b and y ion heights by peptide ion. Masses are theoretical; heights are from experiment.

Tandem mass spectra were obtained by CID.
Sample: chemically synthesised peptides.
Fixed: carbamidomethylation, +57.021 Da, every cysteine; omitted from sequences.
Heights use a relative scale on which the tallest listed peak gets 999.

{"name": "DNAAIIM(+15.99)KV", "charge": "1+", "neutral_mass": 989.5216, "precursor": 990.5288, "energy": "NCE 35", "MZ": [875.502, 873.450, 761.459, 745.355, 690.422, 619.385, 598.320, 506.301, 485.235, 393.217, 372.151, 301.114], "h": [999, 370, 160, 450, 190, 240, 470, 629, 480, 380, 200, 70], "assignment": ["y8", "b8", "y7", "b7", "y6", "y5", "b6", "y4", "b5", "y3", "b4", "b3"]}

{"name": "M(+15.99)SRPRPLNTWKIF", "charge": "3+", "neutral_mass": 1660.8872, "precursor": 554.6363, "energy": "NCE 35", "MZ": [757.933, 748.911, 692.369, 628.322, 535.282, 488.229, 484.758, 322.668, 279.170, 166.086], "h": [29, 528, 999, 300, 86, 29, 71, 14, 114, 29], "assignment": ["y12^2", "b12^2", "b11^2", "b10^2", "b9^2", "b4", "b8^2", "b5^2", "y2", "y1"]}

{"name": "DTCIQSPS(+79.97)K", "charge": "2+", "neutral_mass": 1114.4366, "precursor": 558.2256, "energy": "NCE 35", "MZ": [969.338, 899.369, 802.340, 739.339, 626.255, 618.255, 500.712, 498.196, 490.197, 450.188, 411.164, 377.113, 313.631, 217.082], "h": [20, 350, 20, 539, 480, 190, 480, 709, 380, 999, 10, 350, 20, 150], "assignment": ["b8", "y7", "b7", "y6", "y5", "b5", "y8^2", "y4", "b4", "y7^2", "y3", "b3", "y5^2", "b2"]}

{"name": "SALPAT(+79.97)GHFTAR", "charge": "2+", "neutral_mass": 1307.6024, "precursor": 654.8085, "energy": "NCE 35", "MZ": [1037.456, 962.413, 940.404, 869.367, 815.345, 688.353, 631.331, 621.264, 611.292, 575.774, 532.234, 519.232, 494.272, 470.705, 440.250, 435.187, 347.204, 272.160, 246.156], "h": [130, 20, 20, 20, 40, 80, 20, 20, 40, 230, 10, 999, 80, 519, 20, 10, 30, 30, 10], "assignment": ["y9", "b9", "y8", "y7", "b8", "y6", "y5", "b6", "y11^2", "y10^2", "b10^2", "y9^2", "y4", "y8^2", "b5", "y7^2", "y3", "b3", "y2"]}

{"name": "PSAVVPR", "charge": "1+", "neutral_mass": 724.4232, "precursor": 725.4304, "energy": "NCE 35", "MZ": [628.378, 551.319, 541.346, 470.309, 454.266, 371.240, 355.198, 272.172, 256.129], "h": [130, 160, 220, 170, 799, 110, 999, 480, 380], "assignment": ["y6", "b6", "y5", "y4", "b5", "y3", "b4", "y2", "b3"]}